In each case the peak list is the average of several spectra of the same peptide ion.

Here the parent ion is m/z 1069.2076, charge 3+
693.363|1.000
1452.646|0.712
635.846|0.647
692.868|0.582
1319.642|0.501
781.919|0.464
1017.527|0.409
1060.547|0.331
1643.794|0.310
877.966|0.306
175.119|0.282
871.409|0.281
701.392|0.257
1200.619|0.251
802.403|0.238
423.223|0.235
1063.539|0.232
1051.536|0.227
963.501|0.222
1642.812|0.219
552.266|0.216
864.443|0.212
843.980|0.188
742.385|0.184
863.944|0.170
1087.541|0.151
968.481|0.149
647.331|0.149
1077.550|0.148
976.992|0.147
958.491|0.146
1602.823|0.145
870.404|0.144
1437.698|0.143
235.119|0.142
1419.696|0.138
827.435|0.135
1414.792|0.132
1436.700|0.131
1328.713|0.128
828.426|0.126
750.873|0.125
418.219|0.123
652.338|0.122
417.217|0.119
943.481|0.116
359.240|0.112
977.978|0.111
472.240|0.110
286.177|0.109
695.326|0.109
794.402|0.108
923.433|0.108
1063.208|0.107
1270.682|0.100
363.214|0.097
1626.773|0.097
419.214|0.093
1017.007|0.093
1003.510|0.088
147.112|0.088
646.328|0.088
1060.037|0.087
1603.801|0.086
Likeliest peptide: QTLVRN(+0.98)N(+0.98)GSEVQSLDPHKIEGVPESNISR
Match confidence: highly likely, 90%
Next best: none close
Elemental formula: C134H221N41O50 | Share of listed intensity explained: 24% | Residues whose order the peaks leave open: Q1-N7, G8-V11, Q12-D15, P16-H17, G21-V22, P23-S28
Annotated peaks:
693.363|1.000 <unassigned>
1452.646|0.712 <unassigned>
635.846|0.647 <unassigned>
692.868|0.582 <unassigned>
1319.642|0.501 <unassigned>
781.919|0.464 <y14 2+>
1017.527|0.409 <unassigned>
1060.547|0.331 <unassigned>
1643.794|0.310 <b15>
877.966|0.306 <unassigned>
175.119|0.282 <y1>
871.409|0.281 <unassigned>
701.392|0.257 <unassigned>
1200.619|0.251 <b11>
802.403|0.238 <y7>
423.223|0.235 <unassigned>
1063.539|0.232 <parent-NH3 3+>
1051.536|0.227 <b19-NH3 2+>
963.501|0.222 <unassigned>
1642.812|0.219 <unassigned>
552.266|0.216 <unassigned>
864.443|0.212 <unassigned>
843.980|0.188 <unassigned>
742.385|0.184 <unassigned>
863.944|0.170 <unassigned>
1087.541|0.151 <y10>
968.481|0.149 <unassigned>
647.331|0.149 <unassigned>
1077.550|0.148 <unassigned>
976.992|0.147 <unassigned>
958.491|0.146 <y9>
1602.823|0.145 <unassigned>
870.404|0.144 <unassigned>
1437.698|0.143 <unassigned>
235.119|0.142 <unassigned>
1419.696|0.138 <unassigned>
827.435|0.135 <unassigned>
1414.792|0.132 <unassigned>
1436.700|0.131 <unassigned>
1328.713|0.128 <y12>
828.426|0.126 <b7>
750.873|0.125 <unassigned>
418.219|0.123 <unassigned>
652.338|0.122 <unassigned>
417.217|0.119 <unassigned>
943.481|0.116 <unassigned>
359.240|0.112 <unassigned>
977.978|0.111 <unassigned>
472.240|0.110 <y4-NH3>
286.177|0.109 <unassigned>
695.326|0.109 <unassigned>
794.402|0.108 <unassigned>
923.433|0.108 <unassigned>
1063.208|0.107 <parent-H2O 3+>
1270.682|0.100 <unassigned>
363.214|0.097 <int PHK>
1626.773|0.097 <b15-NH3>
419.214|0.093 <unassigned>
1017.007|0.093 <unassigned>
1003.510|0.088 <b18 2+>
147.112|0.088 <unassigned>
646.328|0.088 <unassigned>
1060.037|0.087 <b19 2+>
1603.801|0.086 <unassigned>

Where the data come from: Taxon: Escherichia coli. The data were collected using HCD fragmentation.